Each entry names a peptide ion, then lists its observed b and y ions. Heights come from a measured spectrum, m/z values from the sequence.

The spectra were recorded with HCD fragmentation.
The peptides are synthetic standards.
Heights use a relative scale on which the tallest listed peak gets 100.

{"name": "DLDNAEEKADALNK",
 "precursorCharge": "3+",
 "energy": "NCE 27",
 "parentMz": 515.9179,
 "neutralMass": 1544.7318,
 "mz_array": [147.113, 229.118, 261.156, 344.145, 374.240, 380.222, 444.743, 445.277, 458.188, 509.264, 529.225, 544.783, 560.304, 601.804, 631.341, 659.318, 715.860, 759.436, 888.479, 1017.521, 1088.558, 1172.507],
 "intensity_array": [2, 11, 4, 2, 1, 1, 2, 3, 1, 3, 1, 7, 3, 16, 4, 100, 2, 2, 2, 1, 1, 1],
 "label": ["y1", "b2", "y2", "b3", "y3", "y7++", "y8++", "y4", "b4", "y9++", "b5", "y10++", "y5", "y11++", "y6", "y12++", "y13++", "y7", "y8", "y9", "y10", "b11"]}

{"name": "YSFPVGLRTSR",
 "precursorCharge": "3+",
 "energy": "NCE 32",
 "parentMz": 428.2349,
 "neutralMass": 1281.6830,
 "mz_array": [175.119, 251.103, 262.151, 345.206, 363.199, 394.741, 443.267, 516.801, 560.317, 632.384, 689.405, 788.474, 885.526],
 "intensity_array": [13, 7, 1, 5, 3, 8, 100, 55, 80, 1, 2, 2, 3],
 "label": ["y1", "b2", "y2", "y6++", "y3", "y7++", "y8++", "y9++", "y10++", "y5", "y6", "y7", "y8"]}

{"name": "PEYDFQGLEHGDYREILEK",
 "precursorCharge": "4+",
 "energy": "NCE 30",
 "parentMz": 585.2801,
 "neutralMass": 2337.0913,
 "mz_array": [147.113, 227.103, 276.155, 389.239, 420.551, 475.769, 520.267, 561.793, 562.953, 611.976, 630.323, 650.318, 694.844, 704.673, 751.386, 779.897, 843.926, 950.531, 974.974, 1122.579],
 "intensity_array": [47, 19, 8, 7, 5, 100, 14, 9, 4, 8, 36, 13, 23, 5, 14, 78, 13, 11, 10, 5],
 "label": ["y1", "b2", "y2", "y3", "y10+++", "y7++", "y13+++", "y9++", "y14+++", "y15+++", "y10++", "y16+++", "y11++", "y17+++", "y12++", "y13++", "y14++", "y7", "y16++", "y9"]}

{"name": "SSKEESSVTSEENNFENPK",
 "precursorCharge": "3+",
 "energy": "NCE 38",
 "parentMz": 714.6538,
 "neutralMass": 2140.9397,
 "mz_array": [147.113, 175.071, 244.166, 358.208, 432.209, 468.219, 487.251, 561.251, 576.257, 634.320, 735.316, 748.362, 834.384, 862.405, 991.448, 1207.523],
 "intensity_array": [39, 5, 100, 32, 4, 8, 16, 16, 5, 18, 21, 18, 6, 29, 18, 5],
 "label": ["y1", "b2", "y2", "y3", "b4", "b9++", "y4", "b5", "b11++", "y5", "b7", "y6", "b8", "y7", "y8", "y10"]}

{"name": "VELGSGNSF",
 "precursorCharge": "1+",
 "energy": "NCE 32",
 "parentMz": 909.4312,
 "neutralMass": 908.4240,
 "mz_array": [166.086, 229.118, 253.118, 342.202, 399.224, 424.183, 511.215, 543.277, 568.236, 657.320, 681.320, 744.352],
 "intensity_array": [7, 100, 31, 16, 14, 7, 12, 9, 31, 8, 52, 19],
 "label": ["y1", "b2", "y2", "b3", "b4", "y4", "y5", "b6", "y6", "b7", "y7", "b8"]}

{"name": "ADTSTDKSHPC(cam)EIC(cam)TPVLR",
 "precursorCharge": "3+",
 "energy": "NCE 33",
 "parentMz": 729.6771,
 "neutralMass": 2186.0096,
 "mz_array": [175.119, 187.071, 242.666, 288.119, 288.203, 387.271, 484.324, 574.284, 585.372, 591.226, 600.751, 622.810, 665.272, 691.339, 721.814, 734.855, 745.403, 798.903, 806.353, 852.354, 856.416, 858.487, 906.940, 943.412, 950.456, 987.529, 1000.980, 1058.494, 1147.560, 1244.613, 1381.672, 1468.703],
 "intensity_array": [19, 26, 2, 13, 5, 2, 35, 7, 26, 4, 5, 100, 14, 15, 4, 9, 73, 28, 7, 3, 28, 45, 45, 29, 45, 49, 28, 7, 37, 95, 9, 5],
 "label": ["y1", "b2", "y4++", "b3", "y2", "y3", "y4", "y9++", "y5", "b6", "b11++", "y10++", "b12++", "y11++", "b13++", "y12++", "y6", "y13++", "b8", "b15++", "y14++", "y7", "y15++", "b9", "y16++", "y8", "y17++", "y18++", "y9", "y10", "y11", "y12"]}

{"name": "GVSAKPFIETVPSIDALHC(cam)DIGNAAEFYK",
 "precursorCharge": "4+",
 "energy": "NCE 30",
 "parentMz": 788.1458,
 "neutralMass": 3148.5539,
 "mz_array": [147.113, 157.097, 244.129, 310.176, 315.166, 443.261, 457.245, 465.258, 515.782, 586.287, 657.324, 674.319, 687.382, 712.817, 728.361, 800.466, 804.877, 842.404, 862.391, 899.426, 918.933, 929.509, 962.449, 1010.975, 1012.510, 1030.557, 1060.510, 1127.537, 1129.625, 1287.567, 1424.626],
 "intensity_array": [15, 25, 3, 17, 5, 8, 18, 4, 8, 10, 9, 17, 18, 8, 4, 19, 7, 5, 8, 21, 10, 19, 19, 100, 64, 21, 4, 8, 10, 17, 17],
 "label": ["y1", "b2", "b3", "y2", "b4", "b5", "y3", "b9++", "b10++", "y4", "y5", "y18+++", "b7", "y12++", "y6", "b8", "y14++", "y7", "y15++", "y8", "y16++", "b9", "y17++", "y18++", "y9", "b10", "y19++", "y10", "b11", "y11", "y12"]}

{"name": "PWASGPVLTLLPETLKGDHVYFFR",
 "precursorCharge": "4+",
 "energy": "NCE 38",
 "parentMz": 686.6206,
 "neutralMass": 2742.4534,
 "mz_array": [175.119, 284.139, 322.187, 355.176, 469.256, 499.230, 536.944, 584.799, 596.283, 632.319, 641.341, 691.864, 695.351, 731.388, 756.386, 804.912, 808.435, 861.454, 868.446, 909.483, 968.520, 983.473, 1040.495, 1168.590, 1281.674, 1608.817],
 "intensity_array": [32, 19, 7, 21, 16, 39, 10, 17, 6, 24, 11, 21, 42, 19, 12, 100, 16, 17, 41, 22, 8, 9, 62, 27, 12, 9],
 "label": ["y1", "b2", "y2", "b3", "y3", "b5", "y13+++", "y9++", "b6", "y4", "y10++", "y11++", "b7", "y5", "y12++", "y13++", "b8", "y14++", "y6", "b9", "y16++", "y7", "y8", "y9", "y10", "y13"]}

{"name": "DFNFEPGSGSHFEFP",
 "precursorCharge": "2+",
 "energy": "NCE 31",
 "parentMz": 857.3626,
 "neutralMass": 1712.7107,
 "mz_array": [116.071, 263.103, 263.139, 377.146, 524.214, 653.257, 676.309, 964.416, 1061.469, 1190.511],
 "intensity_array": [31, 41, 16, 72, 28, 11, 9, 6, 100, 6],
 "label": ["y1", "b2", "y2", "b3", "b4", "b5", "y5", "y9", "y10", "y11"]}

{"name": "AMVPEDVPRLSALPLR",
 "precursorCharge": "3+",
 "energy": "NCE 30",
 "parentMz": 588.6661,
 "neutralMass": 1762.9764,
 "mz_array": [175.119, 203.085, 302.153, 385.250, 385.256, 511.827, 561.361, 569.377, 618.875, 683.396, 731.922, 781.457, 846.977],
 "intensity_array": [2, 22, 3, 1, 1, 3, 9, 1, 9, 8, 100, 12, 1],
 "label": ["y1", "b2", "b3", "y7++", "y3", "y9++", "y10++", "y5", "y11++", "y12++", "y13++", "y14++", "y15++"]}

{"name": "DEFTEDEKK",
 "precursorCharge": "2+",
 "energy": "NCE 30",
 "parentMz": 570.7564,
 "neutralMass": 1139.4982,
 "mz_array": [147.113, 245.077, 275.208, 375.187, 392.145, 404.250, 448.722, 493.193, 513.243, 519.277, 622.235, 648.320, 737.262, 749.368, 896.436],
 "intensity_array": [19, 100, 21, 2, 14, 11, 57, 9, 15, 15, 5, 27, 3, 86, 87],
 "label": ["y1", "b2", "y2", "y6++", "b3", "y3", "y7++", "b4", "y8++", "y4", "b5", "y5", "b6", "y6", "y7"]}

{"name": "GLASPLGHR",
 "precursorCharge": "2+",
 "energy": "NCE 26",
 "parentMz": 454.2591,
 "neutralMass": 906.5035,
 "mz_array": [171.113, 175.119, 241.645, 242.150, 290.172, 312.178, 329.182, 333.688, 367.203, 369.199, 369.206, 425.748, 482.283, 539.319, 579.336, 596.340, 666.368, 733.399, 737.405],
 "intensity_array": [36, 6, 1, 26, 43, 3, 15, 30, 1, 30, 30, 3, 8, 1, 100, 1, 41, 1, 56],
 "label": ["b2", "y1", "y4++", "b3", "y5++", "y2", "b4", "y6++", "b8++", "y3", "y7++", "y8++", "y4", "b6", "y5", "b7", "y6", "b8", "y7"]}

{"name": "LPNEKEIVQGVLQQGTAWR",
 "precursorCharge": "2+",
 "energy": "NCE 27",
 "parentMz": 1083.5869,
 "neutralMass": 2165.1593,
 "mz_array": [175.119, 432.235, 582.325, 590.305, 711.367, 718.363, 824.451, 846.422, 856.976, 921.497, 923.520, 959.506, 978.518, 1027.045, 1058.574, 1115.596, 1207.668, 1243.654, 1342.723, 1448.811, 1455.807, 1576.869, 1584.849, 1841.987],
 "intensity_array": [11, 20, 27, 20, 35, 24, 67, 34, 30, 18, 50, 52, 24, 84, 17, 89, 21, 100, 97, 17, 56, 22, 73, 17],
 "label": ["y1", "y3", "b5", "y5", "b6", "y6", "b7", "y7", "y15++", "y16++", "b8", "y8", "y17++", "y18++", "y9", "y10", "b11", "y11", "y12", "b13", "y13", "b14", "y14", "y16"]}

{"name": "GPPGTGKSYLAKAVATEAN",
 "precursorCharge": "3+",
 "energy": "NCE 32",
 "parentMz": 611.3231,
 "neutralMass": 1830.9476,
 "mz_array": [133.061, 155.081, 204.098, 252.134, 309.156, 333.140, 410.203, 434.188, 467.225, 479.753, 505.225, 515.272, 579.319, 595.320, 604.294, 614.838, 664.372, 682.352, 683.372, 699.891, 711.883, 750.414, 762.407, 790.918, 803.426, 814.936, 839.444, 845.415, 850.454, 874.463, 958.499, 1029.536, 1157.631, 1228.668, 1237.642, 1327.737, 1398.774],
 "intensity_array": [100, 39, 27, 4, 3, 1, 4, 1, 1, 1, 1, 1, 2, 3, 1, 10, 8, 2, 1, 6, 1, 4, 1, 1, 1, 7, 5, 2, 3, 1, 6, 8, 2, 3, 1, 2, 1],
 "label": ["y1", "b2", "y2", "b3", "b4", "y3", "b5", "y4", "b6", "b10++", "y5", "b11++", "b12++", "b7", "y6", "b13++", "b14++", "b8", "y13++", "b15++", "y14++", "b16++", "y15++", "y16++", "y8", "b17++", "y17++", "b9", "b18++", "y9", "b10", "b11", "b12", "b13", "y12", "b14", "b15"]}